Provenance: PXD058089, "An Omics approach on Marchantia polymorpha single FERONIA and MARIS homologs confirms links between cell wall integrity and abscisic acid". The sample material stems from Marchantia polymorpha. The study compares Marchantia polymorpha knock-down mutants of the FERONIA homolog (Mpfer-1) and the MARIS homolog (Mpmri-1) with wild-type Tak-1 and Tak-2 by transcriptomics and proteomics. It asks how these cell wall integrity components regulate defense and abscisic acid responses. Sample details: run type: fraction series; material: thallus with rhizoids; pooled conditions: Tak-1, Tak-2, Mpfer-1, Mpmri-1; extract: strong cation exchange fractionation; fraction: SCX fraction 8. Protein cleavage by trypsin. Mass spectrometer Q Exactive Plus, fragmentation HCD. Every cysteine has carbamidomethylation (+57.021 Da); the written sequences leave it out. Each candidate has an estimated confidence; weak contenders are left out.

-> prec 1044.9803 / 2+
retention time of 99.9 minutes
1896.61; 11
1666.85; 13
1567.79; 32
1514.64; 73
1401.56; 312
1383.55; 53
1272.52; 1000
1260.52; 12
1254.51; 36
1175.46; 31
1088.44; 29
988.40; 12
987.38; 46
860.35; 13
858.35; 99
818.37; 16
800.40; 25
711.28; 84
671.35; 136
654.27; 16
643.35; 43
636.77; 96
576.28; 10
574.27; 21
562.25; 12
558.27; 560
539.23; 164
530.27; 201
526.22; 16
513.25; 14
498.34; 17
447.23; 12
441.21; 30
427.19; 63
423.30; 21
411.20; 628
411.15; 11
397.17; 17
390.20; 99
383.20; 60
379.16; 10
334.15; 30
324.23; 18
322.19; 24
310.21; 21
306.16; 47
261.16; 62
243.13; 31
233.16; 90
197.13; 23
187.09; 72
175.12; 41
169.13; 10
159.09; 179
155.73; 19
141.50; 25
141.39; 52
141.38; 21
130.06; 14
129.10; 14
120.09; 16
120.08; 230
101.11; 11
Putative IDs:
#1 QLWFIEPSTEFGDGCFR (very strong)
PTMs: only the fixed ones
Chemical formula: C96H133N23O28S
Theoretical neutral mass: 2087.9411 Da
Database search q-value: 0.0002
Source protein: Ricin B lectin domain-containing protein (AXG93_2646s1090, A0A176W4Q4)
Residues: 133-149
Protein's organism: Marchantia polymorpha
Order not fixed by the main ion series: Q1-F4, T9-E10, G12-D13, G14-C15
Interpreted peaks: 120.08 (F immonium), 159.09 (W immonium), 175.12 (y1), 233.16 (int. FI-CO), 243.13 (int. IE), 261.16 (int. FI), 306.16 (int. WF-CO), 322.19 (y2), 334.15 (int. WF), 390.20 (int. FIE), 411.20 (b3-NH3), 447.23 (int. LWF), 539.23 (y4), 558.27 (b4-NH3), 562.25 (int. PSTEF), 576.28 (int. WFIE), 636.77 (y11 2+), 671.35 (b5-NH3), 711.28 (y6), 800.40 (b6-NH3), 858.35 (y7), 1088.44 (y9), 1175.46 (y10), 1254.51 (y11-H2O), 1272.52 (y11), 1383.55 (y12-H2O), 1401.56 (y12), 1514.64 (y13)